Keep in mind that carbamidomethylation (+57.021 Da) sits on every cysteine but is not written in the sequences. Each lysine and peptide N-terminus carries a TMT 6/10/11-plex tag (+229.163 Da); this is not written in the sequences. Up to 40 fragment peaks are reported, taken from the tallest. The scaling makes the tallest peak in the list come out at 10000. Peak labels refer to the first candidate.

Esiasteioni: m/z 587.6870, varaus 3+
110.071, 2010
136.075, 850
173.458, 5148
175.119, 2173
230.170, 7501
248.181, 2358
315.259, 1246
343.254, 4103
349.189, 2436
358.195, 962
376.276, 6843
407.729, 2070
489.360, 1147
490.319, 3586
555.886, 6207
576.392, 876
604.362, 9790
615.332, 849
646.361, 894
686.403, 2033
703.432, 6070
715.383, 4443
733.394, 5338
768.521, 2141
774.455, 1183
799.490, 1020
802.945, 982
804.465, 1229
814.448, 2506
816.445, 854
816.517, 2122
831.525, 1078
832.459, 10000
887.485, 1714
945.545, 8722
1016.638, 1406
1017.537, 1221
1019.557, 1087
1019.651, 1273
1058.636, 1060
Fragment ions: y1 = 376.276, y2 = 490.319, y3 = 604.362, y4 = 703.432, y5 = 816.517, b4 = 646.361, b5 = 733.394, b6 = 832.459, b7 = 945.545, b8 = 1058.636, y4-NH3 = 686.403, y5-NH3 = 799.490, b5-H2O = 715.383, b6-H2O = 814.448, a6 = 804.465, cleaved tag = 230.170
Peptide matches:
  DVTTSVLIVNNK - 0.99
Modifications: only the fixed ones; Monoisotopic mass: 1760.0449 Da; Precursor error: -3.3 ppm; Explained intensity: 62%; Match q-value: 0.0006; Protein: Glycine N-methyltransferase (GNMT, Q14749); Protein's organism: Homo sapiens; Order not fixed by the main ion series: D1-T4

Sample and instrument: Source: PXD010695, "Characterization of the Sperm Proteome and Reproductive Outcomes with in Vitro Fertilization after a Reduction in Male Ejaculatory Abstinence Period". The sample derives from Homo sapiens. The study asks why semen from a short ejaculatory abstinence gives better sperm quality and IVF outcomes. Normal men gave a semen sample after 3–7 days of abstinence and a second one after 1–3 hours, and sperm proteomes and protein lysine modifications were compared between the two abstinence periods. Experimental condition: material: sperm from semen; clinical group: normal. The peptides come from proteins digested with trypsin. Instrument = Orbitrap Fusion; fragmentation = HCD.